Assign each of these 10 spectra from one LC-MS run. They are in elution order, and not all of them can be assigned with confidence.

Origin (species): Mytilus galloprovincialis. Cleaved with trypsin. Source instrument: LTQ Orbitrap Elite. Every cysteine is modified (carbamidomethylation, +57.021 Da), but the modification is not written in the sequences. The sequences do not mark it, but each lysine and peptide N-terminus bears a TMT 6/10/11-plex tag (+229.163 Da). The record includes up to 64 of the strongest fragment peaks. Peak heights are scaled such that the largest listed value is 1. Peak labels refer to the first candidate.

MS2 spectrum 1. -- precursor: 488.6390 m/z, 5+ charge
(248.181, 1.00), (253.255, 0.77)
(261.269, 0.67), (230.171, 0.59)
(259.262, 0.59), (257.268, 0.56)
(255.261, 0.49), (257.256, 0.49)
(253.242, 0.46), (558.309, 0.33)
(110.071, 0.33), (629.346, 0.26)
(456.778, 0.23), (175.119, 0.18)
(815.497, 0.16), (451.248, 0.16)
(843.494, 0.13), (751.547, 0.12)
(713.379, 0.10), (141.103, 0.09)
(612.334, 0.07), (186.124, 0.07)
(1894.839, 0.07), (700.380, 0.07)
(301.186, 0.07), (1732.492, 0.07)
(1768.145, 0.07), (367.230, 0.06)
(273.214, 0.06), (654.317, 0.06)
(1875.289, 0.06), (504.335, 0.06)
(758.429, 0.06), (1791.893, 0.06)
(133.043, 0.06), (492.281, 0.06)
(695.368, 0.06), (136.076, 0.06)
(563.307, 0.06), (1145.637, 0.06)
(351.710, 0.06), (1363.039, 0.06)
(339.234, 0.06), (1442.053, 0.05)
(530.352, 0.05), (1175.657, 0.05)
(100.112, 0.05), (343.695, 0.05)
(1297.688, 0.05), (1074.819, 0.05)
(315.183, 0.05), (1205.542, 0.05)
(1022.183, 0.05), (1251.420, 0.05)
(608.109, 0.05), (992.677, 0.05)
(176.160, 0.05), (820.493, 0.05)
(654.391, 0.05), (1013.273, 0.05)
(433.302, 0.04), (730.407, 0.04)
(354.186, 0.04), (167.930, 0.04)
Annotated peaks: no assignments
Candidates: no peptide assigned
Precursor neutral mass: 2438.159 Da

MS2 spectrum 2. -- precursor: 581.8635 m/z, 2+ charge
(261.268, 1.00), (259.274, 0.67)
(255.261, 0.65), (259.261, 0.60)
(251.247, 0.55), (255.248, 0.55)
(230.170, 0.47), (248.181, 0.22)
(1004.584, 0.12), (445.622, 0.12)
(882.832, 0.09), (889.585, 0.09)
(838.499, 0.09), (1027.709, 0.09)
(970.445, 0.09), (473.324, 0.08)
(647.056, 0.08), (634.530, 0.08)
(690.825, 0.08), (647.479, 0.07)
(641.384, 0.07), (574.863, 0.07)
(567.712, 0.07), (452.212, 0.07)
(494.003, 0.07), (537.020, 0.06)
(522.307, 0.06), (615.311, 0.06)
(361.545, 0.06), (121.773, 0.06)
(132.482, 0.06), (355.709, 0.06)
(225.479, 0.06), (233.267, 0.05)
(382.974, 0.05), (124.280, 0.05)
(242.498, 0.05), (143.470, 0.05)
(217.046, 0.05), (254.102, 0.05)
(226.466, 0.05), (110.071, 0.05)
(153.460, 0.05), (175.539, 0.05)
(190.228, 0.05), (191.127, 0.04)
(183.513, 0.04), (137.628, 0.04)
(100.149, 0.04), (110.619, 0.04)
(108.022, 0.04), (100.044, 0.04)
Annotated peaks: no assignments
Candidates: unknown
Precursor neutral mass: 1161.712 Da

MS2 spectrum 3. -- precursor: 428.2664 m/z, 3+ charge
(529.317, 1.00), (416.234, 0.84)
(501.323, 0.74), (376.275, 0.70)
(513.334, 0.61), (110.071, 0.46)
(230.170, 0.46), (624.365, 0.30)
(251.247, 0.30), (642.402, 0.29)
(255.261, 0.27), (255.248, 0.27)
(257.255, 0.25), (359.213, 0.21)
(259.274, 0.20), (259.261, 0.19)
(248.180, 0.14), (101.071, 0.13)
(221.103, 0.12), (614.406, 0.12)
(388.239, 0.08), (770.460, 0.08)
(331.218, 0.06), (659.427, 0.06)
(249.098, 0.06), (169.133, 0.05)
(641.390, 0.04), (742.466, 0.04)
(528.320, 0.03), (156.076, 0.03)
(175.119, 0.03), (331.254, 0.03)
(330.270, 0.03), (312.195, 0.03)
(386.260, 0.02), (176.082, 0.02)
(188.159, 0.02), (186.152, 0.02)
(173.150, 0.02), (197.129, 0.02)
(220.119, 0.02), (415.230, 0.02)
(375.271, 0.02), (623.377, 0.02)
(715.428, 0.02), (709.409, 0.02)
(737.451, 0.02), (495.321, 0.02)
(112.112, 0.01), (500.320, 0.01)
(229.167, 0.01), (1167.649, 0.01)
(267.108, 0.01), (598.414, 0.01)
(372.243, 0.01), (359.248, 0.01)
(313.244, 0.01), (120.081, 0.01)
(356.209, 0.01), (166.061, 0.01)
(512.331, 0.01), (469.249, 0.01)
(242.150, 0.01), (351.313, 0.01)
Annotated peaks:
529.317	b3+
416.234	b2+
501.323	a3+
376.275	y1+
513.334	y2+
110.071	immonium H
230.170	tag ion
624.365	y3-NH3+
642.402	b4+
359.213	b1+
101.071	immonium Q
614.406	a4+
388.239	a2+
770.460	b5+
331.218	a1+
641.390	y3+
742.466	a5+
623.377	y3-H2O+
737.451	y4-NH3+
495.321	y2-H2O+
359.248	y1-NH3+
242.150	int(LQ)
Candidates: {"EGLLQHK": "85%", "EGILQHK": "5%"}
I/L variants: identical fragment masses.
Calculated mass: 1281.7811 Da
Error: -2.9 ppm
Precursor neutral mass: 1281.777 Da

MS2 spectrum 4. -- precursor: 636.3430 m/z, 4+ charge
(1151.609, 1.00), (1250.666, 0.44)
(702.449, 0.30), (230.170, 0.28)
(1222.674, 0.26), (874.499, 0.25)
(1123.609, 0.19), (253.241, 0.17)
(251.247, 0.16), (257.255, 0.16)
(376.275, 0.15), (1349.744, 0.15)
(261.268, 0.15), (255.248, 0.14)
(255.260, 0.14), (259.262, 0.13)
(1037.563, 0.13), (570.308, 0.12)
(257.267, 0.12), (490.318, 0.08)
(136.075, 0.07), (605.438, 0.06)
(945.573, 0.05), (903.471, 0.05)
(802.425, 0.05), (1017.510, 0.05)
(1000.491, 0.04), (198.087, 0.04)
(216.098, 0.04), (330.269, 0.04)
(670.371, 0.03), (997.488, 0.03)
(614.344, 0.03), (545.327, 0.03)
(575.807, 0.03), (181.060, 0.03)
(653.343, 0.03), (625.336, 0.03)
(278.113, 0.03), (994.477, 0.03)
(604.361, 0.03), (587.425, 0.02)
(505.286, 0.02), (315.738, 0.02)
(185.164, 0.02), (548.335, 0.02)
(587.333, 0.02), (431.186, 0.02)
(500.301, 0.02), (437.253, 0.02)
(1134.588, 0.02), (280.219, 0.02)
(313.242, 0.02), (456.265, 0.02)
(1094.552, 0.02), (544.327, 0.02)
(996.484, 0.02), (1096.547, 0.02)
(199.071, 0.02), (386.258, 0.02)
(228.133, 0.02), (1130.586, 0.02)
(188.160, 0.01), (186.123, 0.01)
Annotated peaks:
230.170	tag ion
376.275	y1+
490.318	y2+
136.075	immonium Y
903.471	y6-CH4SO+
802.425	y5-CH4SO+
1017.510	y7-CH4SO+
604.361	y3+
587.425	b1+
587.333	y3-NH3+
Candidates: {"KNGDYNVVINTDM[Oxidation]NNK": "75%"}
Precursor neutral mass: 2541.343 Da

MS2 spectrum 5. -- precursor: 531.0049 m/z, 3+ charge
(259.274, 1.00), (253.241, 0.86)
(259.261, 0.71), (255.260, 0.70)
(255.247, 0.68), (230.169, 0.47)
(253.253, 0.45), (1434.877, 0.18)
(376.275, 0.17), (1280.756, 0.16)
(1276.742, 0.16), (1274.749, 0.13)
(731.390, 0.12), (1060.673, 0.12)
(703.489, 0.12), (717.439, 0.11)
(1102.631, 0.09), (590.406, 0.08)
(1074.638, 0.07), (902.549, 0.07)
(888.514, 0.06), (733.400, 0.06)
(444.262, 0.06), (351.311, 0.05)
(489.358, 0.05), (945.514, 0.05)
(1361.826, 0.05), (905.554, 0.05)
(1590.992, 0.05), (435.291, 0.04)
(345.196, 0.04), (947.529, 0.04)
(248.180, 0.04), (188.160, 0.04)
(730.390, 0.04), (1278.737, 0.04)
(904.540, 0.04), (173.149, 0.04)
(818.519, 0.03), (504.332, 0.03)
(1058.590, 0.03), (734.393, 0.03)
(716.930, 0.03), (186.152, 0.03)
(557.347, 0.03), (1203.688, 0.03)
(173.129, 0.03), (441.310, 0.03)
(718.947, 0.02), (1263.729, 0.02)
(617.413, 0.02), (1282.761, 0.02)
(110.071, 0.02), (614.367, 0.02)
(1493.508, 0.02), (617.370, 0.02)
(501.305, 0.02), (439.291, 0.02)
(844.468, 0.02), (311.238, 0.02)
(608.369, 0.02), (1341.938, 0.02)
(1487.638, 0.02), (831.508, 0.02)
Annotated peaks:
230.169	tag ion
376.275	y1+
703.489	y4+
590.406	y3+
888.514	b4+
489.358	y2+
1590.992	precursor+
818.519	y5+
501.305	b5++
608.369	b7++
Candidates: {"GKEDLTIK": "85%"}
Calculated mass: 1589.9961 Da
Error: -2.0 ppm
Taxon: Mytilus galloprovincialis
Precursor neutral mass: 1589.993 Da

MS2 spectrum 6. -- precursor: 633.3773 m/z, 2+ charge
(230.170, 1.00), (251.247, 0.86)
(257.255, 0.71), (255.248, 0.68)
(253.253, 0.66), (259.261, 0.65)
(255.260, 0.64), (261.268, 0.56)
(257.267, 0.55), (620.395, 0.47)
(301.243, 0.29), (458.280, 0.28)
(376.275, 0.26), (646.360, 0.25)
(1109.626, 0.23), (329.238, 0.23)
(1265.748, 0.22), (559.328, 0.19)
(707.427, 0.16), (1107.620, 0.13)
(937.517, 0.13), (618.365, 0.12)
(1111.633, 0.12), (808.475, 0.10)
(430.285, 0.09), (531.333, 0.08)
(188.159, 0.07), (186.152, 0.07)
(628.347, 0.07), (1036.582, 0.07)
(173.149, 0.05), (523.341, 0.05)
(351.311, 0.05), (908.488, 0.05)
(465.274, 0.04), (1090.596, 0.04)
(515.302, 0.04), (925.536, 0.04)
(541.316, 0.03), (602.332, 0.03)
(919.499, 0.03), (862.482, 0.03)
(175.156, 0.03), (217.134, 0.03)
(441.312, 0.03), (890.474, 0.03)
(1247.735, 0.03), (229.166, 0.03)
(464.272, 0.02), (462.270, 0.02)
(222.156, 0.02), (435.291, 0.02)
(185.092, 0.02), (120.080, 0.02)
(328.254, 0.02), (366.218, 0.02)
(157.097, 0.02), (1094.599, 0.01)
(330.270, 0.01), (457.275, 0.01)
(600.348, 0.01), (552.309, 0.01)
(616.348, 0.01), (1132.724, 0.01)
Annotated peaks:
230.170	tag ion
620.395	y3+
301.243	a1+
458.280	b2+
376.275	y1+
646.360	b4+
329.238	b1+
1265.748	precursor+
559.328	b3+
707.427	y4+
937.517	y6+
618.365	a4+
808.475	y5+
430.285	a2+
531.333	a3+
628.347	b4-H2O+
523.341	y2+
541.316	b3-H2O+
919.499	y6-H2O+
862.482	a6+
890.474	b6+
120.080	immonium F
Candidates: {"VETSPFK": "95%"}
Calculated mass: 1264.7433 Da
Error: -2.6 ppm
Precursor neutral mass: 1264.740 Da

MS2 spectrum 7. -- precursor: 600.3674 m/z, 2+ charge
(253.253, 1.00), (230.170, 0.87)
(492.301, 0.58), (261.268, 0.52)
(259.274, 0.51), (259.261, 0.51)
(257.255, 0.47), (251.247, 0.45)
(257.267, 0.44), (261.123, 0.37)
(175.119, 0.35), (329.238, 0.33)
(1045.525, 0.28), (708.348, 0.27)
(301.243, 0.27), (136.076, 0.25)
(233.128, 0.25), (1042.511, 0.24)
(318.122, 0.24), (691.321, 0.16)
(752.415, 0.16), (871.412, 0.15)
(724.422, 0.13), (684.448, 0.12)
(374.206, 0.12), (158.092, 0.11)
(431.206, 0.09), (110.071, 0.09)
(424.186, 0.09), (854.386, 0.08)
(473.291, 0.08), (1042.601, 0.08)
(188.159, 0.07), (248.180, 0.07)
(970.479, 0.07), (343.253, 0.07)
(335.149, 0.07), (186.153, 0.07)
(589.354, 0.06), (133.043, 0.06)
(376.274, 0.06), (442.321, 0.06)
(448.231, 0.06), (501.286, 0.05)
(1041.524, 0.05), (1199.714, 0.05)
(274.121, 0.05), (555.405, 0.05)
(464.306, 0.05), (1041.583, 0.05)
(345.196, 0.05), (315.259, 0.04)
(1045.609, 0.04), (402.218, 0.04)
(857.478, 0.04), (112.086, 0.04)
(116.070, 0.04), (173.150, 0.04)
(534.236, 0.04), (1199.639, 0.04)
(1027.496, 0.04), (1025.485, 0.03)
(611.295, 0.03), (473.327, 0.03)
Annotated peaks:
230.170	tag ion
175.119	y1+
684.448	b4+
158.092	y1-NH3+
343.253	b1+
442.321	b2+
555.405	b3+
315.259	a1+
857.478	y7+
112.086	immonium R-NH3
Candidates: {"LVLEVQNR": "65%"}
Precursor neutral mass: 1198.720 Da
Looks chimeric with: VYPYLCR (2+, m/z 600.32): y2+ 335.149, y3+ 448.231, b2+ 492.301, b3+ 589.354, y4+ 611.295, y5+ 708.348, b4+ 752.415, y6+ 871.412

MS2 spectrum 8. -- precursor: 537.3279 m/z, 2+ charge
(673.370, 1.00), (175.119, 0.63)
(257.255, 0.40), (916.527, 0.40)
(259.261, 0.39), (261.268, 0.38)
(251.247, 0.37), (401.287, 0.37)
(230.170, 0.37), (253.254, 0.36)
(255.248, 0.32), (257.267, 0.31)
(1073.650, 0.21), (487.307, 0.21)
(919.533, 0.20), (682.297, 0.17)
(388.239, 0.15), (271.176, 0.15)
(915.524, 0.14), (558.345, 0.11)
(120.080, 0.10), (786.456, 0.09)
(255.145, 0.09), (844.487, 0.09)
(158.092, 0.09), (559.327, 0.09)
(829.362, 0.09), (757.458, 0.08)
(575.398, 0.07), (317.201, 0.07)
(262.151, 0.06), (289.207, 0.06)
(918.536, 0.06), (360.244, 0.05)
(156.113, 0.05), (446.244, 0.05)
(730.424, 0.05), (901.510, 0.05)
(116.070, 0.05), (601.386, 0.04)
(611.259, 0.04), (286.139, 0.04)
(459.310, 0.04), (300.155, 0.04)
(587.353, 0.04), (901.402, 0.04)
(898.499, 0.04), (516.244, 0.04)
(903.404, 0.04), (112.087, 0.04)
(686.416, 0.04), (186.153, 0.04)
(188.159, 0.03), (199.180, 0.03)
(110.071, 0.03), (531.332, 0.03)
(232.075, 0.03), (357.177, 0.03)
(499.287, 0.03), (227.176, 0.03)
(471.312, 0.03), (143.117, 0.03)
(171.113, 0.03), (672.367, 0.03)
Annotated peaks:
673.370	b5+
175.119	y1+
401.287	y3+
230.170	tag ion
1073.650	precursor+
487.307	b3+
388.239	b2+
271.176	y2-NH3+
558.345	b4+
786.456	b6+
158.092	y1-NH3+
757.458	y7+
317.201	b1+
289.207	a1+
360.244	a2+
286.139	int(VAD)
459.310	a3+
300.155	int(ADI)
587.353	y5+
112.087	immonium R-NH3
686.416	y6+
357.177	int(AVAD)
499.287	y4-NH3+
Candidates: {"SAVADILR": "95%"}
Calculated mass: 1072.6443 Da
Error: -2.9 ppm
Taxon: Mytilus galloprovincialis
Precursor neutral mass: 1072.641 Da

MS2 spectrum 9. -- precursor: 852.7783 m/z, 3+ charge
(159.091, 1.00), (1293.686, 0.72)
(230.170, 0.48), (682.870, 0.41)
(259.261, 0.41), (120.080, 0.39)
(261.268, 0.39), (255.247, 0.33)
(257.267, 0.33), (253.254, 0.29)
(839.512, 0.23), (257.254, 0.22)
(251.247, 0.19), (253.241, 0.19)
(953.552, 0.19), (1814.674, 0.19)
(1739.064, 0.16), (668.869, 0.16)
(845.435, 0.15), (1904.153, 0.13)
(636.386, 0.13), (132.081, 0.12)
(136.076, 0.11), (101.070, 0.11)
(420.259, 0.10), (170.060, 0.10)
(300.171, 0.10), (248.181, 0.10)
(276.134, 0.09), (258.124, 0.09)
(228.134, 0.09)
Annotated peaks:
159.091	immonium W
1293.686	b7+
230.170	tag ion
682.870	b8++
120.080	immonium F
839.512	b3+
953.552	b4+
845.435	b11-NH3++
101.070	immonium Q
420.259	b3++
300.171	int(LW)
276.134	int(QF)
258.124	int(WA)
228.134	int(LN)
Candidates: {"HKDNPENALNDVQFLWAS": "60%"}
Precursor neutral mass: 2555.313 Da

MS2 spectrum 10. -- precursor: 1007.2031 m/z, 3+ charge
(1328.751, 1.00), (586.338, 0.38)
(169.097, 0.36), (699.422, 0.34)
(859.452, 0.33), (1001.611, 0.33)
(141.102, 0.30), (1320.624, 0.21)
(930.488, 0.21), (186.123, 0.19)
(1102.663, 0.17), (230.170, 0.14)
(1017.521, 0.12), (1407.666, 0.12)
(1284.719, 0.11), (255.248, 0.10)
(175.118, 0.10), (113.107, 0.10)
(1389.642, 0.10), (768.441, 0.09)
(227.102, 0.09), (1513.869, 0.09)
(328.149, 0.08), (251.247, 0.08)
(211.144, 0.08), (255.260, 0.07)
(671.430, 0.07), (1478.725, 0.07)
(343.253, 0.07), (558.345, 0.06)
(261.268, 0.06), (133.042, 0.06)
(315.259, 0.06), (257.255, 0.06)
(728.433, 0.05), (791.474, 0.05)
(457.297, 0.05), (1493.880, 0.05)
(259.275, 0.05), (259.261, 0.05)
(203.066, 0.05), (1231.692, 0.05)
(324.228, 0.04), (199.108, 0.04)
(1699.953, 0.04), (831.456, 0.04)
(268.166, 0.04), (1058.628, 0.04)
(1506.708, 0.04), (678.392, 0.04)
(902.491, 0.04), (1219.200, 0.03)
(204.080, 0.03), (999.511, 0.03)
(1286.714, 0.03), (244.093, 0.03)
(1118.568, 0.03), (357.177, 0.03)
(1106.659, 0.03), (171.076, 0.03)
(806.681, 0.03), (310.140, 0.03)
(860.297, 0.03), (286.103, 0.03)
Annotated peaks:
586.338	b3+
699.422	b4+
230.170	tag ion
175.118	y1+
768.441	b5-H2O+
671.430	a4+
343.253	b1+
558.345	a3+
315.259	a1+
678.392	y5+
Candidates: {"LQDISSQDVSSLLHNTVQFIINYR": "75%"}
Precursor neutral mass: 3018.587 Da